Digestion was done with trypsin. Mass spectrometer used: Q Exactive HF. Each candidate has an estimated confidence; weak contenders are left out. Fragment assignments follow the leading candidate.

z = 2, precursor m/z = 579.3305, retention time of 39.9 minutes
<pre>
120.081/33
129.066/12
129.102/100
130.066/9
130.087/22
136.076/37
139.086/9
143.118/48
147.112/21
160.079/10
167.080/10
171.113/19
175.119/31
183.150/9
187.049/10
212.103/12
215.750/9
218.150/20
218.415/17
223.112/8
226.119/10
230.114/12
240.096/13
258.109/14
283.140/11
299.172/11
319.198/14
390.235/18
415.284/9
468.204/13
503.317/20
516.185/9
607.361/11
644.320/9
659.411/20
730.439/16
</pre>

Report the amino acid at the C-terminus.
K, that is, lysine.

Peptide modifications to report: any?
Nope.

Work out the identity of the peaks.
147.11: y1, 218.15: y2, 319.20: y3, 390.24: y4, 503.32: y5, 659.41: y7, 730.44: y8, 171.11: b2, 299.17: b3, 129.10: y1-H2O, 130.09: y1-NH3, 143.12: a2, 240.10: internal EAG-H2O, 258.11: internal EAG

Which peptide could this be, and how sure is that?
* GIQEAGVIATAK (very high)

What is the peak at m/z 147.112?
That peak, m/z 147.112, is y1: the last residue (K), charge 1+.